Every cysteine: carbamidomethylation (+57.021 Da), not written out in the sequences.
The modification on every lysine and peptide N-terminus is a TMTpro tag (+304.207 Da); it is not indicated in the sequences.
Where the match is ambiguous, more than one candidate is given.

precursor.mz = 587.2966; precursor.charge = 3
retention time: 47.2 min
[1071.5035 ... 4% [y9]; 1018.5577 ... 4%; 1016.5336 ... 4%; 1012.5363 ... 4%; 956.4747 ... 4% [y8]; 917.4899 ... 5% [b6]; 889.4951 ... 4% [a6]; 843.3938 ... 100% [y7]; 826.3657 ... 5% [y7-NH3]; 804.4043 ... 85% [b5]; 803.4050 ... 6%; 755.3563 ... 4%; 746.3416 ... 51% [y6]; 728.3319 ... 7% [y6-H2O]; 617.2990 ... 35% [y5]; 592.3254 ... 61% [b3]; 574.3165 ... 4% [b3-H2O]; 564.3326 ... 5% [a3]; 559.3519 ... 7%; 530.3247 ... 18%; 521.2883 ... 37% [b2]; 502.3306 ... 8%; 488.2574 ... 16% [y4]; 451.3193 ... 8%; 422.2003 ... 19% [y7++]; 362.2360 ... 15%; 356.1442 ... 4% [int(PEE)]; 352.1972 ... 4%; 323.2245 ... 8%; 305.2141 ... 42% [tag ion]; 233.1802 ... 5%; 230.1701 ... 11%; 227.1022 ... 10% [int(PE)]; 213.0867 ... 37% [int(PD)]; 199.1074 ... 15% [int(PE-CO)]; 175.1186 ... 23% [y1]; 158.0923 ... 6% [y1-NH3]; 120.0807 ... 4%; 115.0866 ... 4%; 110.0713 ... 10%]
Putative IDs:
* TDAPDLPEENQAR: confident
Mods: only the fixed ones
Calculated monoisotopic mass: 1758.8709 Da
Share of listed intensity explained: 82%
Bonds covered: 9 of 12
Source protein: Complement C5 (C5, P01031)
Location: 437-449

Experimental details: Taxonomy: Homo sapiens. Protease for the digest: trypsin. Tandem mass spectra were obtained on Orbitrap Exploris 480 by means of HCD fragmentation.